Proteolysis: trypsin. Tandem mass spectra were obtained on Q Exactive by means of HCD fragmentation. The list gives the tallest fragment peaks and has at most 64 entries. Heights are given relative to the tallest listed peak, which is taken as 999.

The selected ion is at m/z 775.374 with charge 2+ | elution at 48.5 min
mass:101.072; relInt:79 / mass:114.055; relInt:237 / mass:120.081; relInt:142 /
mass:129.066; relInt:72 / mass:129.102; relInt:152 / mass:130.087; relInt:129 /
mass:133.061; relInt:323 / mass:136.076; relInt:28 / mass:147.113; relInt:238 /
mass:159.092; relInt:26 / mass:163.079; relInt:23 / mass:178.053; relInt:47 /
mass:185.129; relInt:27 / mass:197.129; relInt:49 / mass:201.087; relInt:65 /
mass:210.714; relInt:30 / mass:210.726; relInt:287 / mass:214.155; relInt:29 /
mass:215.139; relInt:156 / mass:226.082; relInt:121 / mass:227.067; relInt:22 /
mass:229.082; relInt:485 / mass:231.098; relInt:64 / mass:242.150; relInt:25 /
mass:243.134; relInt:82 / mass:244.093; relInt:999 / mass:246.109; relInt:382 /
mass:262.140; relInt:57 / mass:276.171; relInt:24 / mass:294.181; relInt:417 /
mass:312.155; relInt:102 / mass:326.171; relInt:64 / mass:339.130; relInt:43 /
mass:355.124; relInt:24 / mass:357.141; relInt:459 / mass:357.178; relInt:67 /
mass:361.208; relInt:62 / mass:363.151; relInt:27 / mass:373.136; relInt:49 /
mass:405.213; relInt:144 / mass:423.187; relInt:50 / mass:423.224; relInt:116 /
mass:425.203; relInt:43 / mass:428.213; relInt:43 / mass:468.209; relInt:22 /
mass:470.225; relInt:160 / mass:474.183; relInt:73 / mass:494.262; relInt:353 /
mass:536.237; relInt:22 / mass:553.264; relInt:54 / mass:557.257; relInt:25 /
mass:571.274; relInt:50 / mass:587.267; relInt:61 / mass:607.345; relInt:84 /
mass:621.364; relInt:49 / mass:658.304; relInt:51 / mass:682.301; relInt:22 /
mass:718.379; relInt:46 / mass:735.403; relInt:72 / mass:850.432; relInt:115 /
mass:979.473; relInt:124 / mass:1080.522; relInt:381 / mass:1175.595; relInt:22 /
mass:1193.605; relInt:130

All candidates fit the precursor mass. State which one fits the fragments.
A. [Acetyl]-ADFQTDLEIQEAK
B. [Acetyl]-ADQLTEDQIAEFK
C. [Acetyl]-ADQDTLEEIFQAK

B, i.e. [Acetyl]-ADQLTEDQIAEFK.

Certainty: 0.99
Peak identities: 101.072 is Q immonium | 114.055 is b1 | 120.081 is F immonium | 129.102 is y1-H2O | 130.087 is y1-NH3 | 147.113 is y1 | 185.129 is internal-IA | 197.129 is internal-LT-H2O | 201.087 is a2 | 214.155 is internal-QL-CO | 215.139 is internal-LT | 229.082 is b2 | 231.098 is internal-TE | 242.150 is internal-QL | 244.093 is internal-DQ | 276.171 is y2-H2O | 294.181 is y2 | 339.130 is b3-H2O | 355.124 is internal-EDQ-H2O | 357.141 is b3 | 357.178 is internal-DQL | 373.136 is internal-EDQ | 405.213 is y3-H2O | 423.224 is y3 | 428.213 is internal-DQIA | 470.225 is b4 | 474.183 is internal-TEDQ | 494.262 is y4 | 553.264 is b5-H2O | 571.274 is b5 | 607.345 is y5 | 682.301 is b6-H2O | 718.379 is y6-NH3 | 735.403 is y6 | 850.432 is y7 | 979.473 is y8 | 1080.522 is y9 | 1175.595 is y10-H2O | 1193.605 is y10